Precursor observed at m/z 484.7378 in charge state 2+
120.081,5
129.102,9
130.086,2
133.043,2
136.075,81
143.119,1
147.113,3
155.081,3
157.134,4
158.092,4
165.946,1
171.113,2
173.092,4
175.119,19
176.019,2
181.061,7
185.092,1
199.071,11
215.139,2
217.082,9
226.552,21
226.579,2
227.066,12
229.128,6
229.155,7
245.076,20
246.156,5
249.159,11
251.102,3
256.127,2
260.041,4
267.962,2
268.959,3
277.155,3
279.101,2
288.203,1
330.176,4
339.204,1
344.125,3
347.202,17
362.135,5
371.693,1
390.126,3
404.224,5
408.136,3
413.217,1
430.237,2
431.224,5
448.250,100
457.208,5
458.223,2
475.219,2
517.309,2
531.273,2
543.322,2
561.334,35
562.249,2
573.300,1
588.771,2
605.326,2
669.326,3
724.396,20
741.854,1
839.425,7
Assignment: EDYITTAR
Reliability: very strong, 99%
Mods: none
Precursor mass error: -0.0 ppm
Matched intensity: 73%
Protein's organism: Fervidobacterium changbaicum
Order taken from the database: none
Peak labels:
175.119 → y(1)
246.156 → y(2)
347.202 → y(3)
448.250 → y(4)
561.334 → y(5)
724.396 → y(6)
839.425 → y(7)
245.076 → b(2)
408.136 → b(3)
158.092 → y(1)-NH3
229.128 → y(2)-NH3
330.176 → y(3)-NH3
430.237 → y(4)-H2O
431.224 → y(4)-NH3
543.322 → y(5)-H2O
227.066 → b(2)-H2O
390.126 → b(3)-H2O
217.082 → a(2)
155.081 → TA-H2O internal
173.092 → TA internal
215.139 → IT internal
249.159 → YI-CO internal
277.155 → YI internal
136.075 → immonium Y

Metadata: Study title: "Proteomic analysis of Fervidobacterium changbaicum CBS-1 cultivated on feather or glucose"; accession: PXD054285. Species sampled: Fervidobacterium changbaicum. Recorded for this sample: strain: CBS-1; genome: CP026721. Peptides were produced with trypsin as the protease. Acquired on Orbitrap Exploris 480.